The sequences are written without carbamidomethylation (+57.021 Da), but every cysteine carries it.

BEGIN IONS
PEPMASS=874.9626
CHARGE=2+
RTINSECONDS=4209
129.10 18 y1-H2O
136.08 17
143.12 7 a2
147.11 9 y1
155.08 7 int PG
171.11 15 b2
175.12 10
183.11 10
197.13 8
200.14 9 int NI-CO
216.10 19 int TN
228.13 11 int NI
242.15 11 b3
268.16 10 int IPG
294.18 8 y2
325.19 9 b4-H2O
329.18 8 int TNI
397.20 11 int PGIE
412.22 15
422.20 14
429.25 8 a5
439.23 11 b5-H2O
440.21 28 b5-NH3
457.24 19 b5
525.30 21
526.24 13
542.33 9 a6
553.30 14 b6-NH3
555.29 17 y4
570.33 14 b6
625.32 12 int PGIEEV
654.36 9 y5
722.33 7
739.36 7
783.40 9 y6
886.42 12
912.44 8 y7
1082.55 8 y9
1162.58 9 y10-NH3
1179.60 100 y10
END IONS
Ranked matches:
  LGATNIPGIEEVNFFK - confident, 99%
Mods: none
Chemical formula: C81H125N19O24
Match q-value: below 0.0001
Taxon: Phaeodactylum tricornutum
Order taken from the database: L1-G2, T4-N5, G8-I9, N13-F14

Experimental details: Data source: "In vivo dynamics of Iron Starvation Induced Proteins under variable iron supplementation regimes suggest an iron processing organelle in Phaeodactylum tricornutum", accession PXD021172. The sample was taken from Phaeodactylum tricornutum. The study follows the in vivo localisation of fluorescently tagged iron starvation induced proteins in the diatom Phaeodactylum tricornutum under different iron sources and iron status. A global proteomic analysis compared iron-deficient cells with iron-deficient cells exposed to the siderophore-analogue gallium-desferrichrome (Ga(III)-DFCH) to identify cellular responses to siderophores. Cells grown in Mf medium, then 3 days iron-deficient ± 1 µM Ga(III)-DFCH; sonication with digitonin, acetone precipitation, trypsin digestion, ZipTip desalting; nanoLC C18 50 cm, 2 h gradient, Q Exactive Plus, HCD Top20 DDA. Conditions of this sample: material: cells. Proteins were cut into peptides with trypsin. Spectrometer: Q Exactive Plus.